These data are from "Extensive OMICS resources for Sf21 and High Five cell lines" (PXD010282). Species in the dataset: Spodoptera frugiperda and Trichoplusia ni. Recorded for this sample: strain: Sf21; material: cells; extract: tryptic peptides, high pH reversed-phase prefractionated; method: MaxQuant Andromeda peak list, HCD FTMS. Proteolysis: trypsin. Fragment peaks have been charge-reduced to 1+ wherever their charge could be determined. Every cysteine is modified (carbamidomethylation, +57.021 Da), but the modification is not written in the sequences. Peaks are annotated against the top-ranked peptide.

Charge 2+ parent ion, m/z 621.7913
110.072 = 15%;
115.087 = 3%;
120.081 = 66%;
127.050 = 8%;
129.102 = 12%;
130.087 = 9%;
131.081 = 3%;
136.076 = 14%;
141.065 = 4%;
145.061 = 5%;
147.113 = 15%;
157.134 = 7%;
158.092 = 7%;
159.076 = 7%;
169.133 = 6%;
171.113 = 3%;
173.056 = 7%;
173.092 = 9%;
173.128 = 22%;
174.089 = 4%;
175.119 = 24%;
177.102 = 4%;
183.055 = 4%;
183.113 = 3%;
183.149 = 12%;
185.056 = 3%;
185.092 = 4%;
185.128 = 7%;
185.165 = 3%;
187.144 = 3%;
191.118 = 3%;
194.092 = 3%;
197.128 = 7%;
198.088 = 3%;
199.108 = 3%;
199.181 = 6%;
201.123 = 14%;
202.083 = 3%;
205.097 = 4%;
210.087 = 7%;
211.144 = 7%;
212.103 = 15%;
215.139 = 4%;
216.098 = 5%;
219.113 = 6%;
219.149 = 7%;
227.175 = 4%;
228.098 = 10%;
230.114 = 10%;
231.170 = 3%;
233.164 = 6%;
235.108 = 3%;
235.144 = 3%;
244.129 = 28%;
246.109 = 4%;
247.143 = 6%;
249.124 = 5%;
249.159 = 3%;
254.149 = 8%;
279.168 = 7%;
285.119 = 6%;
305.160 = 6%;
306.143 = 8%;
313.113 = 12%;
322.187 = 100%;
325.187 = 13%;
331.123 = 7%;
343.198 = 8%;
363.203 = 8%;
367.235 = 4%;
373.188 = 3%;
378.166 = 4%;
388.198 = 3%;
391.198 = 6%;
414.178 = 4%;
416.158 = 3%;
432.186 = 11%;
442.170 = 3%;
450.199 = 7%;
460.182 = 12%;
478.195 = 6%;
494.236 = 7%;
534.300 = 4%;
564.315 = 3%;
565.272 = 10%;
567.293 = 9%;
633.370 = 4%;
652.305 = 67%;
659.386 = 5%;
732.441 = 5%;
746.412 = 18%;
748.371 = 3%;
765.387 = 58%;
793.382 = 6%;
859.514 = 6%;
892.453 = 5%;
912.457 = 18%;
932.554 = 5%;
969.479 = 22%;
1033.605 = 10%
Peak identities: F immonium (120.081); int. GT-CO (131.081); int. GT-H2O (141.065); a2 (145.061); y1-NH3 (158.092); int. GT (159.076); b2 (173.056); int. IS-CO (173.128); y1 (175.119); int. GF-CO (177.102); int. IS-H2O (183.113); int. GTG-H2O (198.088); int. IS (201.123); int. GF (205.097); int. GTG (216.098); a3 (246.109); y2-NH3 (305.160); int. TGF (306.143); b4-H2O (313.113); y2 (322.187); b4 (331.123); a5 (450.199); b5-H2O (460.182); b5 (478.195); y4 (494.236); y5 (565.272); y6 (652.305); y7 (765.387); y8 (912.457); y9 (969.479)
Candidates, best first:
1) DGTGFISAGDFR | very strong, 99%
Molecular formula: C54H79N15O19
Calculated mass: 1241.5677 Da
Share of listed intensity explained: 53%
Bonds covered: 9 of 11
Precursor neutral mass: 1241.568 Da